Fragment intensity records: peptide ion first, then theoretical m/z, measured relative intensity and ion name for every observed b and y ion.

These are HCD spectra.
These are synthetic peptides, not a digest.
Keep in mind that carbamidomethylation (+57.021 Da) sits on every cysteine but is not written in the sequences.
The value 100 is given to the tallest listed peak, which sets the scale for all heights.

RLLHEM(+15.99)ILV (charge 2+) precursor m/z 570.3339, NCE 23
231.170 6 y2
344.254 1 y3
383.277 3 b3
398.710 24 b6^2
455.252 100 b7^2
491.290 1 y4
511.794 84 b8^2
520.335 5 b4
649.378 3 b5
757.391 2 y6
796.413 5 b6
909.497 9 b7
1022.582 1 b8

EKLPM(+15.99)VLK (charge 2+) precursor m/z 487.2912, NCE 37
147.113 31 y1
258.145 19 b2
260.197 27 y2
302.180 5 y5^2
359.265 22 y3
371.229 34 b3
422.770 2 y7^2
506.301 11 y4
603.353 100 y5
615.317 2 b5
714.385 1 b6
716.438 25 y6

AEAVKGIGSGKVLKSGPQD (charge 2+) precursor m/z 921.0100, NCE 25
272.124 100 b3
359.156 67 y3
371.193 67 b4
503.210 67 y5
631.305 67 y6
669.393 67 b7
735.917 100 y15^2
744.389 33 y7
785.452 33 y16^2
820.970 67 y17^2
854.491 100 b18^2
1172.627 100 y12
1338.810 67 b14
1342.733 100 y14

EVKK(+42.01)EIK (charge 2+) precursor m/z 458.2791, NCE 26
147.113 53 y1
229.118 11 b2
344.224 36 y5^2
357.213 4 b3
385.226 1 b6^2
559.345 100 y4
656.361 6 b5
687.440 39 y5
769.445 24 b6

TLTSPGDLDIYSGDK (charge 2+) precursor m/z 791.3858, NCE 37
147.113 10 y1
215.139 100 b2
262.140 9 y2
316.187 17 b3
319.161 21 y3
403.219 3 b4
406.193 54 y4
569.257 77 y5
590.280 42 y11^2
633.796 2 y12^2
682.341 45 y6
797.368 32 y7
910.452 24 y8
1025.479 14 y9
1082.500 37 y10
1179.553 58 y11
1266.585 11 y12
1367.633 9 y13

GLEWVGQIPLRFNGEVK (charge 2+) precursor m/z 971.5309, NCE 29
147.113 17 y1
171.113 17 b2
246.181 28 y2
300.155 28 b3
432.245 6 y4
486.235 33 b4
585.303 22 b5
642.325 6 b6
679.383 17 y12^2
728.917 17 y13^2
770.383 11 b7
821.957 28 y14^2
849.458 17 y7
883.467 17 b8
886.478 17 y15^2
962.542 22 y8
1059.595 100 y9
1172.679 22 y10
1300.737 11 y11
1357.759 83 y12
1456.827 28 y13
1696.881 17 b15
1795.949 6 b16

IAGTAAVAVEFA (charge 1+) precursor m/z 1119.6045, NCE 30
242.150 51 b3
343.198 38 b4
414.235 79 b5
485.272 100 b6
584.340 46 b7
655.377 74 b8

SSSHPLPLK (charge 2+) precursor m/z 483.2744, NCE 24
147.113 61 y1
175.071 10 b2
260.197 6 y2
352.726 24 y6^2
353.680 14 b7^2
357.250 42 y3
396.242 34 y7^2
399.162 48 b4
410.222 4 b8^2
439.758 14 y8^2
470.334 4 y4
567.386 100 y5
609.299 46 b6
704.445 16 y6
706.352 10 b7
791.477 18 y7
819.436 76 b8

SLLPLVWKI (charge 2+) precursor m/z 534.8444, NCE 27
132.102 2 y1
201.123 70 b2
260.197 10 y2
314.207 16 b3
378.244 43 y6^2
434.786 17 y7^2
446.276 13 y3
545.345 9 y4
623.413 1 b6
658.429 6 y5
755.481 100 y6
809.492 1 b7
868.565 24 y7